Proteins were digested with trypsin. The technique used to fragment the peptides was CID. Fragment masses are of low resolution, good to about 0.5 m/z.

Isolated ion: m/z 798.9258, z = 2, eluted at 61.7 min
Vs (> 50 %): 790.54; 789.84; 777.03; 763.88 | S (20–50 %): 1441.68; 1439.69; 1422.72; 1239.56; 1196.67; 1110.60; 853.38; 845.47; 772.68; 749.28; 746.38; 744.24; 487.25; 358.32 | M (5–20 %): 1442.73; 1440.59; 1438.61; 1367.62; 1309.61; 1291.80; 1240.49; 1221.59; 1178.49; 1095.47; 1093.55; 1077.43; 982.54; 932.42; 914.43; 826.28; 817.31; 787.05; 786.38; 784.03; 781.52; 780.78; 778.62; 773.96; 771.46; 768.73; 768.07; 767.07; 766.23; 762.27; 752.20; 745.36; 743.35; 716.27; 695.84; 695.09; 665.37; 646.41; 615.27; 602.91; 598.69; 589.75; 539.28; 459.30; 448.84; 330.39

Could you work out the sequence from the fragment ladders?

With a charge of 2+, the precursor at m/z 798.9258 amounts to 1595.837 Da as a neutral molecule.

The y ladder begins at 19.018 (water plus a proton) and is read from the C-terminus:
y(n) 665.37: +646.35 = an unassigned stretch
y(n) 752.20: +86.83 = S
y(n) 853.38: +101.18 = T
y(n) 982.54: +129.16 = E
y(n) 1110.60: +128.06 = Q
y(n) 1239.56: +128.96 = E
Subtract the last y ion from the whole peptide (MH+): 357.28 = Q with the terminal +229.16

The b series goes from the N-terminus, and its starting value is a proton (1.007):
b1 358.32: +357.31 = Q with the terminal +229.16
b2 487.25: +128.93 = E
b3 615.27: +128.02 = Q
b4 744.24: +128.97 = E
b5 845.47: +101.23 = T
b6 932.42: +86.95 = S
b7 1095.47: +163.05 = Y
b8 1196.67: +101.20 = T
b9 1309.61: +112.94 = L/I
b10 1422.72: +113.11 = L/I
MH+ minus water minus the last b ion: 156.11 = R

Assigned peptide [+229.1629]-QEQETSYTILR, theoretical mass 1595.836 Da. The steps do not tell L from I, so the letters chosen there are not shown by the ladders.

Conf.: very strong
Annotation:
y5 665.37
y6 752.20
y7 853.38
y8 982.54
y9 1110.60
y10 1239.56
b1 358.32
b2 487.25
b3 615.27
b4 744.24
b5 845.47
b6 932.42
b7 1095.47
b8 1196.67
b9 1309.61
b10 1422.72
y9-NH3 1093.55
y10-H2O 1221.59
b6-H2O 914.43
b7-H2O 1077.43
b8-H2O 1178.49
a1 330.39
a2 459.30
a4 716.27
a5 817.31
parent-H2O++ 789.84
b4 M+1 745.36
y10 M+1 1240.49